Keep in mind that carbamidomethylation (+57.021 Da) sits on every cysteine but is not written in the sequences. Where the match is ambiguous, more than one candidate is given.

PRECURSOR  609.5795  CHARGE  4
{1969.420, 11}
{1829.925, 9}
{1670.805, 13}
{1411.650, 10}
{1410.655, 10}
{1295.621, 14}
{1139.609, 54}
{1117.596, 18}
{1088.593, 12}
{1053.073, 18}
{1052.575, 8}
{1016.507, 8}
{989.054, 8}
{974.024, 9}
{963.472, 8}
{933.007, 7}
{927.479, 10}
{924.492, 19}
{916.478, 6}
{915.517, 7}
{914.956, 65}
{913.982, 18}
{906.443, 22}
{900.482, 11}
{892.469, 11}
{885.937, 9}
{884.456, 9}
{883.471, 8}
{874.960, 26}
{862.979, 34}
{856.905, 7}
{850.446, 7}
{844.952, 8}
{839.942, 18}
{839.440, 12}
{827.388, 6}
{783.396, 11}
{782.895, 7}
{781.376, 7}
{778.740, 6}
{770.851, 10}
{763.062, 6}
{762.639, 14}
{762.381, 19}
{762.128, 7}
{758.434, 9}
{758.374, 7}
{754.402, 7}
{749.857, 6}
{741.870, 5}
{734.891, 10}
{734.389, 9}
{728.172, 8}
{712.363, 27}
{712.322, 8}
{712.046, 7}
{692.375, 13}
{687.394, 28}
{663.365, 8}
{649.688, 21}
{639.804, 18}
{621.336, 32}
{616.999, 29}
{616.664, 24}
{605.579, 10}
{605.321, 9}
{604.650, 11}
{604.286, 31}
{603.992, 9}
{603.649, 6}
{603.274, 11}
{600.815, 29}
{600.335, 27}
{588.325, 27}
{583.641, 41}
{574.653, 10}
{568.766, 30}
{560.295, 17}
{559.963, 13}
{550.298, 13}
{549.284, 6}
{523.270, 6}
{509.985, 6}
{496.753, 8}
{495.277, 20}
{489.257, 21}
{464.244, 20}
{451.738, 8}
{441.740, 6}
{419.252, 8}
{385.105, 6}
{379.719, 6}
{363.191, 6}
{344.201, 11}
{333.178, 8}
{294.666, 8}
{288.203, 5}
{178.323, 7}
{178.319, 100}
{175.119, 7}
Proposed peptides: {"VSEELHRPFAINGNLAVVWQR": "firm"}
Formula: C110H171N33O30
Calculated mass: 2434.2870 Da
Bonds covered: 10 of 20
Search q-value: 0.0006
Observed mass: 2434.289 Da
Marked peaks:
- y1, 175.119
- y4^2, 294.666
- c3, 333.178
- y5^2, 344.201
- y6^2, 379.719
- y3, 489.257
- b15^3, 559.963
- b15^3 13C, 560.295
- b16^3, 583.641
- y4, 588.325
- p-NH3^4, 605.321
- b17^3, 616.664
- b17^3 13C, 616.999
- z16^3, 621.336
- b18^3, 649.688
- y5, 687.394
- c6, 712.363
- c13^2, 734.389
- c13^2 13C, 734.891
- b20^3, 754.402
- y6, 758.434
- b14^2, 782.895
- b14^2 13C, 783.396
- b15^2, 839.440
- b15^2 13C, 839.942
- z15^2, 862.979
- b16^2, 874.960
- c16^2, 883.471
- b17^2, 924.492
- c17^2, 933.007
- b18^2, 974.024
- z18^2, 1052.575
- z18^2 13C, 1053.073
- c20^2, 1139.609

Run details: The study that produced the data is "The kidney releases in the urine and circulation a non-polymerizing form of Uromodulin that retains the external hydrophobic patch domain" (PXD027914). Conditions of this sample: organism: Homo sapiens; method: Orbitrap Fusion Lumos, trypsin digest, EThcD. The proteins had been digested by trypsin. MS2 fragmentation method: EThcD.